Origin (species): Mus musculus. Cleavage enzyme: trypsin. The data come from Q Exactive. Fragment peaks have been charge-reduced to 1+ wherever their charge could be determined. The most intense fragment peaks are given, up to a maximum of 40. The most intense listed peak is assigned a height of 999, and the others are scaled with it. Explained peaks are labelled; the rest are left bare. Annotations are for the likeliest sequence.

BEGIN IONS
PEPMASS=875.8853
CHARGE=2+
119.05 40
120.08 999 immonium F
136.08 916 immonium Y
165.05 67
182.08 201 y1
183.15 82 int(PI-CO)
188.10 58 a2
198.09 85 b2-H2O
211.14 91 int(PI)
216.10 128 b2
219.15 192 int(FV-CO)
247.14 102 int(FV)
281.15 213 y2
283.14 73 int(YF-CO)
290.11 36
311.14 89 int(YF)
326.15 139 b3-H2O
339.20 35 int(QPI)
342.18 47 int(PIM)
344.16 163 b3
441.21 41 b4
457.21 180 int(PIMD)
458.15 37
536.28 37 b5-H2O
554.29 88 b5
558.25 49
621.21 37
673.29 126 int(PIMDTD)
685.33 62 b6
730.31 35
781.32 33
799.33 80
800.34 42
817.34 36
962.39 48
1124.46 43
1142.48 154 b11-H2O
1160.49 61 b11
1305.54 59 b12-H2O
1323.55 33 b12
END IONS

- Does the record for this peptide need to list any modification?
  Nope.

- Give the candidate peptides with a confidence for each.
  NTQPIMDTDGSYFVY
Chance of being right: 99%

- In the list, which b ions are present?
  b2, b3, b4, b5, b6, b11 and b12.

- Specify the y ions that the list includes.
  y1 and y2.